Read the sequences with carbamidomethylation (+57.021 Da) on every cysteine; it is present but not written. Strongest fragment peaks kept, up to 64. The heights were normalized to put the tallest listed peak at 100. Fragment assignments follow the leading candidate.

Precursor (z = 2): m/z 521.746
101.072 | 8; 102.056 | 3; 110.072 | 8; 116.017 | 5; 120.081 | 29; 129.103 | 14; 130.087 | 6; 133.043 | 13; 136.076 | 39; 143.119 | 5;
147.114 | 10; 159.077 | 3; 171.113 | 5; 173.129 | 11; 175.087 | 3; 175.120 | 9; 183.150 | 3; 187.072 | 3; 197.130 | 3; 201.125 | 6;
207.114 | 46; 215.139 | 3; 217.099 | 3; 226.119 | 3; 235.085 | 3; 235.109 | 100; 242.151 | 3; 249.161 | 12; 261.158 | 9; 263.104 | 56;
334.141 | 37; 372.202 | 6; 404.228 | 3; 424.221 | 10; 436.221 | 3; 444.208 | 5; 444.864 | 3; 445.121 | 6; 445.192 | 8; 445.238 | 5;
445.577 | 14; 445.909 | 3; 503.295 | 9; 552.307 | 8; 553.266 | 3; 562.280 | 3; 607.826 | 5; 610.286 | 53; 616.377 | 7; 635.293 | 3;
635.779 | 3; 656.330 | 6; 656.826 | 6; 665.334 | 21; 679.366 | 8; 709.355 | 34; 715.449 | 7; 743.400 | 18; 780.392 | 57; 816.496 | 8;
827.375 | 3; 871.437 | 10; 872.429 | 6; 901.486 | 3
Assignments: a2 235.109; y7 780.392; b2 263.104; y5 610.286; Y immonium 136.076; b3 334.141; y6 709.355; F immonium 120.081; y1-H2O 129.103; y3 424.221; y1 147.114; y2 261.158; y1-NH3 130.087; AV-CO internal 143.119; AV internal 171.113; GE-CO internal 159.077; E immonium 102.056; GE internal 187.072; y4 553.266
Rank 1: DFAVGEYNK
How sure: 99%
Mods: none
Elemental formula: C47H67N11O16
Calculated monoisotopic mass: 1041.4767 Da
Cleavages seen: 7 of 8
Source protein: Cystatin-C (CST3, P01034)
Protein's organism: Homo sapiens

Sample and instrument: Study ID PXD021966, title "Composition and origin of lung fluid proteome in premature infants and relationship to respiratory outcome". The sample derives from Homo sapiens. Experimental condition: material: tracheal aspirate; clinical group: intubated premature infant with lung injury. The peptides result from digestion with trypsin. Acquired on Q Exactive with HCD.